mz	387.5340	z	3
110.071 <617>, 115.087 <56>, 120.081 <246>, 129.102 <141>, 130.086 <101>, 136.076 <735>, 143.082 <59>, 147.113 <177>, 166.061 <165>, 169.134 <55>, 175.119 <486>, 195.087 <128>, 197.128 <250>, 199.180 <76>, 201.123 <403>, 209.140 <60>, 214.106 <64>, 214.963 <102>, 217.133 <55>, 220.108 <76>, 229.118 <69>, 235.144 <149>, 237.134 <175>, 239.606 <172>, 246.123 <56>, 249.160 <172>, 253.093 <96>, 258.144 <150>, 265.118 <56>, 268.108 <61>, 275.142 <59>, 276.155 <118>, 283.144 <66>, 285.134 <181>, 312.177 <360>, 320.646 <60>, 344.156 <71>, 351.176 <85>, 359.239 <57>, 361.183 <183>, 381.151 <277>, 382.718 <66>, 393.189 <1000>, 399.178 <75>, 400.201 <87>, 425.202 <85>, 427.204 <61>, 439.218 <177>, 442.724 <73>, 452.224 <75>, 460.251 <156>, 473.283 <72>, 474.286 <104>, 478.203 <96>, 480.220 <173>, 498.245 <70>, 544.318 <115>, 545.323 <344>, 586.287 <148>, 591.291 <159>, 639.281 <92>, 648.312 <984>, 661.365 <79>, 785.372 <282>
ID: LYVHGMVGER (prob. 99%)
Elemental formula: C51H81N15O14S; Precursor error: -0.6 ppm; Matched intensity: 48%; Bonds covered: 7 of 9; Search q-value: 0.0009
Ion assignments:
175.119,y1
361.183,y3
460.251,y4
591.291,y5
648.312,y6
785.372,y7
393.189,y7++
442.724,y8++
351.176,b6++
344.156,y3-NH3
249.160,a2
195.087,int(HG)
209.140,int(VH-CO)
237.134,int(VH)
110.071,imm(H)
136.076,imm(Y)

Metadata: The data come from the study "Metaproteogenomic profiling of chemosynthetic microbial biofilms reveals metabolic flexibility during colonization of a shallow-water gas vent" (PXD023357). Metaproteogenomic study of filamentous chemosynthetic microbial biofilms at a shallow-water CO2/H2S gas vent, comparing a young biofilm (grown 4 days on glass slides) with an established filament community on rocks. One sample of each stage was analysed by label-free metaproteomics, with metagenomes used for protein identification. Recorded for this sample: organism: microbial mat metagenome (Epsilon- and Gammaproteobacteria); material: filamentous microbial biofilm; setting: shallow-water marine gas vent, about 3 m depth; extract: total protein, Laemmli buffer and urea, in-gel trypsin digest; method: label-free nanoLC-MS/MS, C18, Q Exactive HF, data-dependent acquisition. Digestion: trypsin.